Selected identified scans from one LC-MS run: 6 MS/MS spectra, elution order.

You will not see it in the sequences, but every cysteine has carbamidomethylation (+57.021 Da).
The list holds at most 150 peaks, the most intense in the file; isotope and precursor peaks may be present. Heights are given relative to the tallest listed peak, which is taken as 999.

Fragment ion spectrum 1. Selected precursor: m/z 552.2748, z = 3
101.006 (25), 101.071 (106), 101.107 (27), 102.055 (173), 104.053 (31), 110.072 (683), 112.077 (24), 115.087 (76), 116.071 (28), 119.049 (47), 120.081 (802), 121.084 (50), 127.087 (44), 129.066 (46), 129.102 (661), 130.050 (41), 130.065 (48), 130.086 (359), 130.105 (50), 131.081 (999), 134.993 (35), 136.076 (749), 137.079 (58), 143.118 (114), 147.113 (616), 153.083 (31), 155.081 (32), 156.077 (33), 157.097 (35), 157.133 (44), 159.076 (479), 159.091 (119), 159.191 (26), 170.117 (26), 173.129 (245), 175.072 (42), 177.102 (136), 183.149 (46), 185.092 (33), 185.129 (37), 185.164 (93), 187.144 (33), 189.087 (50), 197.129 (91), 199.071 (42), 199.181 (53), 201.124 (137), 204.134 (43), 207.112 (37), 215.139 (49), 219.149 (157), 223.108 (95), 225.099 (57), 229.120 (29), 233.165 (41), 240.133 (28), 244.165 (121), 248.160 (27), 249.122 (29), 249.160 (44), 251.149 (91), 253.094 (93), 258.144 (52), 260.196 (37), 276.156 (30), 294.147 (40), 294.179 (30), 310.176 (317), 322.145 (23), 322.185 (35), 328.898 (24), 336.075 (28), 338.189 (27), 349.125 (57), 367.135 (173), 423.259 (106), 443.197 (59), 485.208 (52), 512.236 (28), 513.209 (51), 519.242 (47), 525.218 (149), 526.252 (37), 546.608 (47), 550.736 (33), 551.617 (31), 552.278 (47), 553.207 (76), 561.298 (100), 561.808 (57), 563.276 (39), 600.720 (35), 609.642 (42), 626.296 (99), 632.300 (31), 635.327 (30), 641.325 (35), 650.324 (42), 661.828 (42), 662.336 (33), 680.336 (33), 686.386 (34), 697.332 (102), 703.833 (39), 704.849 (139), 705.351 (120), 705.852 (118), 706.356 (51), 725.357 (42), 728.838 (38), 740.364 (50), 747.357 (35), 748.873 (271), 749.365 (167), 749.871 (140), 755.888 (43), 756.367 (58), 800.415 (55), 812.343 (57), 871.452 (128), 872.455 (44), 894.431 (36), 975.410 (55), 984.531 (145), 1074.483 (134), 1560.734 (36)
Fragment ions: imm(K) (101.11), imm(H) (110.07), y1-H2O (129.10), y1-NH3 (130.09), a2 (131.08), imm(Y) (136.08), imm(Y) 13C (137.08), y1 (147.11), internal LA-CO (157.13), b2 (159.08), internal SS (175.07), internal LA (185.13), internal SH (225.10), internal HL (251.15), y2 (310.18), internal HLA (322.19), y3 (423.26), y9^2 (561.30), y11^2 (661.83), y11^2 13C (662.34), y13-NH3^2 (740.36), y13^2 (748.87), y6 (800.42), y7 (871.45), y7 13C (872.46), y8 (984.53)
Best match: SASSNSHLADYVLYK
Reliability: high, 99%

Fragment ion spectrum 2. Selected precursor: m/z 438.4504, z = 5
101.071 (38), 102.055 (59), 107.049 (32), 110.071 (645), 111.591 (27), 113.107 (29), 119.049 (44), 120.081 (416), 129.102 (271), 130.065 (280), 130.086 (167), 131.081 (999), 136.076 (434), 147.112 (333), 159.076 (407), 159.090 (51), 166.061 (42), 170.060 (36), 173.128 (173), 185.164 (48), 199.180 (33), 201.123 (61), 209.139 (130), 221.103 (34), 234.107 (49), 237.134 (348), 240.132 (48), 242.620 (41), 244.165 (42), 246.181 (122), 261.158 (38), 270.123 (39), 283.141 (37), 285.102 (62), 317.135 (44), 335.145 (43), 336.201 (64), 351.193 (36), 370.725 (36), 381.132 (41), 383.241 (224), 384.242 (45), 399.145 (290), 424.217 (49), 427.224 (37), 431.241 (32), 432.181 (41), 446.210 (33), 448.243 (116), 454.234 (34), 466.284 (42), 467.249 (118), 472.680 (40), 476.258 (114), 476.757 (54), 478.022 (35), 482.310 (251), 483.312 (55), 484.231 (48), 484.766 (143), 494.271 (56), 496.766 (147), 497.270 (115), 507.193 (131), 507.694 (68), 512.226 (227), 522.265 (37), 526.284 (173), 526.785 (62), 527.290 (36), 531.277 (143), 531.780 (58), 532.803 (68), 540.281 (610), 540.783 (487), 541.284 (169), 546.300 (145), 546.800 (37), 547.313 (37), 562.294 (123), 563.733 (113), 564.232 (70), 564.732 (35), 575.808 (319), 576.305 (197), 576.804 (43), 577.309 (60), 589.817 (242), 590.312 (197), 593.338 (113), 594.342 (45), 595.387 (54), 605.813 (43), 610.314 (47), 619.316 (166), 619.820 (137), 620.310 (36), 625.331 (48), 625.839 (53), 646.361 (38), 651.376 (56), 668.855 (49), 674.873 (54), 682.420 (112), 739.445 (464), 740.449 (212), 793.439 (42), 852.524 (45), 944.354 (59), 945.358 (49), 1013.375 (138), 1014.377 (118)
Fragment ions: imm(Q) (101.07), imm(H) (110.07), y1-H2O (129.10), y1-NH3 (130.09), a2 (131.08), y1 (147.11), b2 (159.08), y2 (246.18), internal VHV (336.20), y3 (383.24), y3 13C (384.24), b9-H2O^2 (467.25), b9^2 (476.26), b9^2 13C (476.76), y4 (482.31), y4 13C (483.31), y5 (595.39), b12-H2O^2 (610.31), b12^2 (619.32), b12^2 13C (619.82), b13^2 (668.86), y6 (682.42), y7 (739.45), y7 13C (740.45), y8 (852.52)
Best match: SASPIRTTHTGQVLGSLVHVK
Reliability: high, 99%

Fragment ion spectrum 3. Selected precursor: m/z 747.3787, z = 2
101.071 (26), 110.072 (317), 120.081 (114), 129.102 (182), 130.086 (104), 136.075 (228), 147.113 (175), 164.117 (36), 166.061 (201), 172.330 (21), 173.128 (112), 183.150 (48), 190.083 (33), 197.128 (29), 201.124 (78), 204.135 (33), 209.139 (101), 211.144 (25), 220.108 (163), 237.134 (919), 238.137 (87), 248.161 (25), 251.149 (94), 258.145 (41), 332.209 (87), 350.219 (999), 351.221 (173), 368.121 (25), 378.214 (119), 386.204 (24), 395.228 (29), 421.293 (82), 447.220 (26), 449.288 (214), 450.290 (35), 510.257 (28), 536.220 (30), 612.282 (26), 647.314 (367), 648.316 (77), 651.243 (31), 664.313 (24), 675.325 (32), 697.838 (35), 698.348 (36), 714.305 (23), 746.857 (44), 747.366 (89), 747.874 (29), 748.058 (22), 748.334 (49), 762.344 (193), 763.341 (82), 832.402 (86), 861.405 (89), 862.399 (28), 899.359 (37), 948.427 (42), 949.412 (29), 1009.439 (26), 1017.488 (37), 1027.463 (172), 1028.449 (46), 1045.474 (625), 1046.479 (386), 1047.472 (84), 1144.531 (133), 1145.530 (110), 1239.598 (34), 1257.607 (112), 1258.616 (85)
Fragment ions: imm(H) (110.07), imm(F) (120.08), y1-H2O (129.10), y1-NH3 (130.09), y1 (147.11), internal VP (197.13), a2 (209.14), b2 (237.13), b2 13C (238.14), y2 (248.16), internal HL (251.15), b3-H2O (332.21), b3 (350.22), b3 13C (351.22), internal N[Deamidated]HD (368.12), y3 (395.23), a4 (421.29), b4 (449.29), b4 13C (450.29), y4 (510.26), y5 (647.31), y5 13C (648.32), y11^2 (697.84), y6 (762.34), y6 13C (763.34), y7 (948.43), y8-H2O (1027.46), y8-NH3 (1028.45), y8 (1045.47), y8 13C (1046.48), y9 (1144.53), y9 13C (1145.53)
Best match: VHLVPWN[Deamidated]HDFTK
Reliability: high, 99%

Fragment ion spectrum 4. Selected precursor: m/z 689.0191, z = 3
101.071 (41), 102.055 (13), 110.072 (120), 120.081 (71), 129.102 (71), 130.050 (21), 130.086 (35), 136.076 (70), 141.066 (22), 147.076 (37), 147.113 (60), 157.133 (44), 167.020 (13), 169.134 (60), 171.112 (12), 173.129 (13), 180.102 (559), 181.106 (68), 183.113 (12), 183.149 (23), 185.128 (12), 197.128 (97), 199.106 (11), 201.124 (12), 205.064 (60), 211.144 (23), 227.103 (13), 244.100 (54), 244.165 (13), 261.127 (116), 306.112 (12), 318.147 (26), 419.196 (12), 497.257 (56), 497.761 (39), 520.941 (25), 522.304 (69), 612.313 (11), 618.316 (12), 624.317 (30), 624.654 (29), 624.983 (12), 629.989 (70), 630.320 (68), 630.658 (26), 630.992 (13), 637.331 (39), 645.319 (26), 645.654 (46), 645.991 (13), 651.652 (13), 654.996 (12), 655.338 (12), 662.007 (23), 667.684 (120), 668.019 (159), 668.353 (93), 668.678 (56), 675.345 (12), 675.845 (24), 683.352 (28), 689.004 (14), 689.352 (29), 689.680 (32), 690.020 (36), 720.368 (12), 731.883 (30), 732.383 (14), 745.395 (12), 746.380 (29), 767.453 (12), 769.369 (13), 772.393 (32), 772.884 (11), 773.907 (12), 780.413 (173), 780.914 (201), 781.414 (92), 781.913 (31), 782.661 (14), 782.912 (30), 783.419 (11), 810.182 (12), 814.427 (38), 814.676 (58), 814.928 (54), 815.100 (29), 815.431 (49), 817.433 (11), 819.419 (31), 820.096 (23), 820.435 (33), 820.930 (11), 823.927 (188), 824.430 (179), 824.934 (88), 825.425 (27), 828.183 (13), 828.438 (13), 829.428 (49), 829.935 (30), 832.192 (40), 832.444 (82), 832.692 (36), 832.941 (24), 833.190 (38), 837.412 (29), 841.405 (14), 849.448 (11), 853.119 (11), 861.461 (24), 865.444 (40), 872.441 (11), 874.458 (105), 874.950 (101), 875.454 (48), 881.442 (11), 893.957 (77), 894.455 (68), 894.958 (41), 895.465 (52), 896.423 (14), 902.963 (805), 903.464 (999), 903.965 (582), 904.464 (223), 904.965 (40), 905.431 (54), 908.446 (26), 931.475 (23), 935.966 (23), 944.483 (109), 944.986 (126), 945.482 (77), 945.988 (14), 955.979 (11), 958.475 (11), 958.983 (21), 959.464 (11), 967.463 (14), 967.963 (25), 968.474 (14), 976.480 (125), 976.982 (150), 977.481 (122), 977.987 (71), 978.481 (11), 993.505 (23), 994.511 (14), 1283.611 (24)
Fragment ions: imm(Q) (101.07), imm(E) (102.06), imm(F) (120.08), b2-CH4SO (197.13), b2 (261.13), internal M[Oxidation]GT (306.11), b3 (318.15), b4 (419.20), y8^2 (497.26), y8^2 13C (497.76), y4 (522.30), y5 (637.33), precursor-CH4SO^3 (667.68), precursor-CH4SO^3 13C (668.02), precursor-CH4SO^3 13C2 (668.35), y11^2 (675.35), y12^2 (731.88), y12^2 13C (732.38), y13^2 (780.41), y13^2 13C (780.91), y13^2 13C2 (781.41), y13^2 13C3 (781.91), y14-H2O^2 (814.93), y14-H2O^2 13C (815.43), y14^2 (823.93), y14^2 13C (824.43), y14^2 13C2 (824.93), y7 (837.41), y15-H2O^2 (865.44), y15^2 (874.46), y16^2 (902.96), y16^2 13C (903.46), y16^2 13C2 (903.97), y16^2 13C3 (904.46), y17-CH4SO^2 (944.48), y17-CH4SO^2 13C (944.99), y17-CH4SO^2 13C2 (945.48), y17-CH4SO^2 13C3 (945.99), y17-H2O^2 (967.46), y17-NH3^2 (967.96), y17^2 (976.48), y17^2 13C (976.98), y17^2 13C2 (977.48), y17^2 13C3 (977.99), y8 (993.51), y8 13C (994.51)
Best match: IM[Oxidation]GTSPLQIDRAEDRSIF
Reliability: high, 99%

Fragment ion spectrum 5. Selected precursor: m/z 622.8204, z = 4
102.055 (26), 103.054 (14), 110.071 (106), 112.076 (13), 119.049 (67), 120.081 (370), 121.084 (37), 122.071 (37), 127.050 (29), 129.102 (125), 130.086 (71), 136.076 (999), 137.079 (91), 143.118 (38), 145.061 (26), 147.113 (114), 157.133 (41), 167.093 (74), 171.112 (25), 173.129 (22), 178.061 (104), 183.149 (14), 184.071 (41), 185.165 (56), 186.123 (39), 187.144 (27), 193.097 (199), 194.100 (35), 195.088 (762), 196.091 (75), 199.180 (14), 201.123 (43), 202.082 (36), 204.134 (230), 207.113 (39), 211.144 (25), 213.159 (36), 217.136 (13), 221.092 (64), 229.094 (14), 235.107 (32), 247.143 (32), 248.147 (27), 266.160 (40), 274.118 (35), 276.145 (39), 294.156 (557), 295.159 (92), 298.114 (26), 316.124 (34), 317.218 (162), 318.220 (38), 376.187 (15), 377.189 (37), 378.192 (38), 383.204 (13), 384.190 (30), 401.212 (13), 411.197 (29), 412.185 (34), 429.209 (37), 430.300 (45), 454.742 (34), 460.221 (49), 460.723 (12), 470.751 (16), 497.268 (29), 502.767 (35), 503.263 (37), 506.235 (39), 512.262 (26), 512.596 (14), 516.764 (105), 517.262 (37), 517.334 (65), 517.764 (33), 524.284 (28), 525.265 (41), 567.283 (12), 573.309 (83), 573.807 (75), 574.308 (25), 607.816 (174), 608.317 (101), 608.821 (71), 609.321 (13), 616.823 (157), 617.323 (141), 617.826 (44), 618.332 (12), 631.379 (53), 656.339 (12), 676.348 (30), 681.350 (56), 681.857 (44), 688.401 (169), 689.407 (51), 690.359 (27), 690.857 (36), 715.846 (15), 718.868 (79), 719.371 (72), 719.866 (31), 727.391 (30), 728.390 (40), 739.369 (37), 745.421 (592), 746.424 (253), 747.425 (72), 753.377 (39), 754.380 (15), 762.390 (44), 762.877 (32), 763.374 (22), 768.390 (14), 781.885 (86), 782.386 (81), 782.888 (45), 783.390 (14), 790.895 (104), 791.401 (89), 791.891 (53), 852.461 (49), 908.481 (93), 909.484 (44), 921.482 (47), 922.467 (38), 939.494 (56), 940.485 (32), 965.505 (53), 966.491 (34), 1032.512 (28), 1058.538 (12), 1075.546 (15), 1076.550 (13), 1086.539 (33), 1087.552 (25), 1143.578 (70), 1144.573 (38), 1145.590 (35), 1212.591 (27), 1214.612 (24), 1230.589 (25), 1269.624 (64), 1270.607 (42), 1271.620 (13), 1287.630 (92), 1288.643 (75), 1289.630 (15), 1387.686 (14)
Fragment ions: imm(E) (102.06), imm(H) (110.07), imm(F) (120.08), imm(F) 13C (121.08), internal GS-H2O (127.05), y1-H2O (129.10), y1-NH3 (130.09), imm(Y) (136.08), imm(Y) 13C (137.08), internal LG-CO (143.12), internal GS (145.06), y1 (147.11), a2 (167.09), internal LG (171.11), internal IS-CO (173.13), internal NS-H2O (184.07), y2-H2O (186.12), internal GY-CO (193.10), internal GY-CO 13C (194.10), b2 (195.09), b2 13C (196.09), internal IS (201.12), internal NS (202.08), y2 (204.13), internal SF-CO (207.11), internal GY (221.09), internal GGN (229.09), internal SF (235.11), a3 (266.16), b3-H2O (276.15), b3 (294.16), b3 13C (295.16), internal GGNS (316.12), y3 (317.22), y3 13C (318.22), y4 (430.30), y9^2 (454.74), b8^2 (460.22), b8^2 13C (460.72), b5 (506.24), b9^2 (516.76), b9^2 13C (517.26), y5 (517.33), b9^2 13C2 (517.76), b10^2 (573.31), b10^2 13C (573.81), b10^2 13C2 (574.31), b11-H2O^2 (607.82), b11-H2O^2 13C (608.32), b11-H2O^2 13C2 (608.82), b11-H2O^2 13C3 (609.32), b11^2 (616.82), b11^2 13C (617.32), b11^2 13C2 (617.83), b11^2 13C3 (618.33), y6 (631.38), b12-H2O^2 (681.35), b12-H2O^2 13C (681.86), y7 (688.40), y7 13C (689.41), b12^2 (690.36), b12^2 13C (690.86), b13^2 (718.87), b13^2 13C (719.37), b13^2 13C2 (719.87), y8-NH3 (728.39), internal PDQREI (739.37), y8 (745.42), y8 13C (746.42), y8 13C2 (747.43), b14-H2O^2 (753.38), b14^2 (762.39), b15-H2O^2 (781.89), b15-H2O^2 13C (782.39), b15-H2O^2 13C2 (782.89), b15-H2O^2 13C3 (783.39), b15^2 (790.90), b15^2 13C (791.40), y9 (908.48), y9 13C (909.48), y10 (965.51), b9 (1032.51)
Best match: GHVPDQREIISFGSGYGGNSLLGK
Reliability: high, 99%

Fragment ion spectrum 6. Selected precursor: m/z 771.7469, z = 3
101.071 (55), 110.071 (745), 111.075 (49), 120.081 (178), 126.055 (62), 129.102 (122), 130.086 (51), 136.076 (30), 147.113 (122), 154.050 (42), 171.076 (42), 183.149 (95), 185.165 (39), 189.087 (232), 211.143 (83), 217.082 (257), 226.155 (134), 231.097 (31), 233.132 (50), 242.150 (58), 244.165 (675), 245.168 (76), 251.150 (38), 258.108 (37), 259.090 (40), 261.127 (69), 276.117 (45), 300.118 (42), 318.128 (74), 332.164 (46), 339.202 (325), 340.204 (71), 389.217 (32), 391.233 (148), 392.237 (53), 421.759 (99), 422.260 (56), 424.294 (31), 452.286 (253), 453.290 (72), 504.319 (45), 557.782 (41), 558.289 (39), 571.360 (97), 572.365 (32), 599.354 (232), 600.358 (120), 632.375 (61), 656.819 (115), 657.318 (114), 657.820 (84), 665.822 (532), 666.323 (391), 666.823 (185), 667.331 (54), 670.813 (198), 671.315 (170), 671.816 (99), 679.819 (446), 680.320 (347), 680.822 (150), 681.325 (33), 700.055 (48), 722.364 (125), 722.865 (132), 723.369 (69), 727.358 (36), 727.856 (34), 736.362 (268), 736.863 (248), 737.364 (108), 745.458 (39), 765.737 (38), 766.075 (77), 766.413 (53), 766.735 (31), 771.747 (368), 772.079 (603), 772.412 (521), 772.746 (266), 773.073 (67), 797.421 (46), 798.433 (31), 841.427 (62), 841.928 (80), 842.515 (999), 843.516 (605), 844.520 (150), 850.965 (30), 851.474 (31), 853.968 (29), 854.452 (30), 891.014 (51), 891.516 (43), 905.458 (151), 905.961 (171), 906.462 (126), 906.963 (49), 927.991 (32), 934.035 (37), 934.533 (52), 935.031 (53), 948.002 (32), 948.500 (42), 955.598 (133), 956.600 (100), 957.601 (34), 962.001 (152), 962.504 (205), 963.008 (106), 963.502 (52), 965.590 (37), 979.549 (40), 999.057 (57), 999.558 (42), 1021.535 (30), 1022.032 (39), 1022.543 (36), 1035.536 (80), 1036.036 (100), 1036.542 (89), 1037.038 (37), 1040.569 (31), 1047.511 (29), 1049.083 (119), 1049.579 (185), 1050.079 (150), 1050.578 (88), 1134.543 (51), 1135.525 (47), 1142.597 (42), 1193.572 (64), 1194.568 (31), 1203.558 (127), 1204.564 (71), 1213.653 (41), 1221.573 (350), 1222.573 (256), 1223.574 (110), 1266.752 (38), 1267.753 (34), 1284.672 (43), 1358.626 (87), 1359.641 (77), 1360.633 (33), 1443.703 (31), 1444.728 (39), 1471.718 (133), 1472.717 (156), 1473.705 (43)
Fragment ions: imm(Q) (101.07), imm(H) (110.07), imm(H) 13C (111.08), imm(F) (120.08), y1-H2O (129.10), y1-NH3 (130.09), y1 (147.11), internal LP-CO (183.15), a2 (189.09), internal LP (211.14), b2 (217.08), y2-H2O (226.16), internal ET (231.10), internal IQ (242.15), y2 (244.17), y2 13C (245.17), internal HL (251.15), b3-H2O (300.12), b3 (318.13), internal PIQ (339.20), internal PIQ 13C (340.20), internal QLF (389.22), y3 (391.23), y3 13C (392.24), y7^2 (421.76), y7^2 13C (422.26), internal LPIQ (452.29), internal LPIQ 13C (453.29), y4 (504.32), internal PIQLF (599.35), internal PIQLF 13C (600.36), y5 (632.38), b12-H2O^2 (670.81), b12-H2O^2 13C (671.32), b12-H2O^2 13C2 (671.82), b12^2 (679.82), b12^2 13C (680.32), b12^2 13C2 (680.82), b12^2 13C3 (681.33), b13-H2O^2 (727.36), b13-H2O^2 13C (727.86), b13^2 (736.36), b13^2 13C (736.86), b13^2 13C2 (737.36), y6 (745.46), precursor-H2O^3 (765.74), precursor-NH3^3 (766.08), precursor-NH3^3 13C (766.41), precursor^3 (771.75), precursor^3 13C (772.08), precursor^3 13C2 (772.41), precursor^3 13C3 (772.75), b15^2 (841.43), b15^2 13C (841.93), y7 (842.52), y7 13C (843.52), y7 13C2 (844.52), b16^2 (905.46), b16^2 13C (905.96), b16^2 13C2 (906.46), b16^2 13C3 (906.96), y16^2 (934.04), y16^2 13C (934.53), y16^2 13C2 (935.03), y8 (955.60), y8 13C (956.60), y8 13C2 (957.60), b17^2 (962.00), b17^2 13C (962.50), b17^2 13C2 (963.01), b17^2 13C3 (963.50), b18^2 (1035.54), b18^2 13C (1036.04), b18^2 13C2 (1036.54), b18^2 13C3 (1037.04), y18-NH3^2 (1040.57), b9 (1047.51), y18^2 (1049.08), y18^2 13C (1049.58), y18^2 13C2 (1050.08), y18^2 13C3 (1050.58), b10 (1134.54), a11 (1193.57), a11 13C (1194.57), b11-H2O (1203.56), b11-H2O 13C (1204.56), b11 (1221.57), b11 13C (1222.57), b11 13C2 (1223.57), b12 (1358.63), b12 13C (1359.64), b12 13C2 (1360.63), b13 (1471.72), b13 13C (1472.72)
Best match: SETESPRLFSSHLPIQLFPK
Reliability: high, 99%

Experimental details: Sample from Homo sapiens. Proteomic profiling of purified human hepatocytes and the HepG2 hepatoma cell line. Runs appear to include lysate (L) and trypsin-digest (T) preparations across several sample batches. Recorded for this sample: method: Q Exactive, LC-MS/MS. Acquired with HCD fragmentation.